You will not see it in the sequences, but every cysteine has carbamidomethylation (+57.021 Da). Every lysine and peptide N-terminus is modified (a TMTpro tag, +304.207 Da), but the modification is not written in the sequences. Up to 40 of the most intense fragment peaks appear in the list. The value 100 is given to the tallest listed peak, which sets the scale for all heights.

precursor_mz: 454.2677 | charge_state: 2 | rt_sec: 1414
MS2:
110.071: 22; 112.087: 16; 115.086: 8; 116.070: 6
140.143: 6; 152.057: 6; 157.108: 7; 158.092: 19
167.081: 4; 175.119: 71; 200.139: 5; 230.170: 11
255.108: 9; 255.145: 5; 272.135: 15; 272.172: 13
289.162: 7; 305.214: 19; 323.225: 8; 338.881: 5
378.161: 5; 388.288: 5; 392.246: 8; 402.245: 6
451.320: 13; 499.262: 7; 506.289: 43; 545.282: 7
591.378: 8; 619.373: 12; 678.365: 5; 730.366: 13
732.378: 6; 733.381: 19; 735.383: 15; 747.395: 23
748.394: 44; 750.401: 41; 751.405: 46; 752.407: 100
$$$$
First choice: GSGLGGR
Estimated confidence: tentative
Alternatives: GSGIGGR (speculative)
Mass alone cannot separate the I and L versions.
Precursor neutral mass: 906.521 Da
Ion assignments (top candidate): 175.119 = y1 +R, 289.162 = y3 +GG, 402.245 = y4 +L, 506.289 = b3 +GSG, 619.373 = b4 +L, 157.108 = y1-H2O, 158.092 = y1-NH3, 272.135 = y3-NH3, 591.378 = a4, 112.087 = imm(R-NH3), 305.214 = intact tag

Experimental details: Taxonomy: Mus musculus. The proteins underwent trypsin digestion. The data come from Orbitrap Fusion Lumos.